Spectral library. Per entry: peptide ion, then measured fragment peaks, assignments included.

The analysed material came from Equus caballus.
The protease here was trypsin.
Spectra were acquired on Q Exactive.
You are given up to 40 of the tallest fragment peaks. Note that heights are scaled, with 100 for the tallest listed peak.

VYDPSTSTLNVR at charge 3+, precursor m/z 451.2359
[116.071] 12.0
[125.071] 8.6
[129.103] 33.6
[136.076] 100.0 (Y immonium)
[139.087] 10.2
[143.082] 9.2
[143.118] 9.0
[147.113] 14.4
[157.098] 19.1 (int PS-CO)
[158.093] 9.9 (y1-NH3)
[167.082] 18.3 (int PS-H2O)
[171.077] 11.7 (int ST-H2O)
[173.129] 12.9
[175.119] 47.7 (y1)
[185.093] 34.9 (int PS)
[186.124] 14.3
[187.145] 12.9
[189.087] 8.3 (int ST)
[199.181] 11.6
[201.124] 10.1
[213.088] 13.8 (int DP)
[228.135] 12.4 (int LN)
[235.145] 43.0 (a2)
[250.119] 10.0
[263.140] 8.3 (b2)
[268.130] 14.5
[274.188] 11.8 (y2)
[279.098] 12.0 (int YD)
[282.109] 17.1 (int DPS-H2O)
[300.120] 8.9 (int DPS)
[371.205] 13.4 (y3-NH3)
[378.167] 20.1 (b3)
[388.231] 45.7 (y3)
[501.316] 43.4 (y4)
[602.363] 35.1 (y5)
[653.375] 15.6
[689.396] 26.1 (y6)
[754.424] 10.1
[788.452] 9.7
[841.454] 16.2
Match confidence: confident

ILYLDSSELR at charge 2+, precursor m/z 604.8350
[120.081] 22.3
[129.103] 15.9
[136.076] 81.8 (Y immonium)
[147.113] 16.5
[155.082] 9.6
[158.093] 13.8 (y1-NH3)
[169.134] 10.4
[173.129] 100.0
[175.120] 32.2 (y1)
[199.181] 64.5 (a2)
[201.124] 33.3
[217.138] 12.0
[227.176] 27.8 (b2)
[249.161] 24.4 (int LY-CO)
[258.109] 9.7
[277.156] 12.2 (int LY)
[288.203] 24.8 (y2)
[294.181] 11.0
[543.076] 10.4
[591.311] 44.4 (y5)
[706.338] 40.6 (y6)
[819.423] 33.1 (y7)
[982.486] 50.6 (y8)
[1095.563] 10.4 (y9)
Match confidence: confident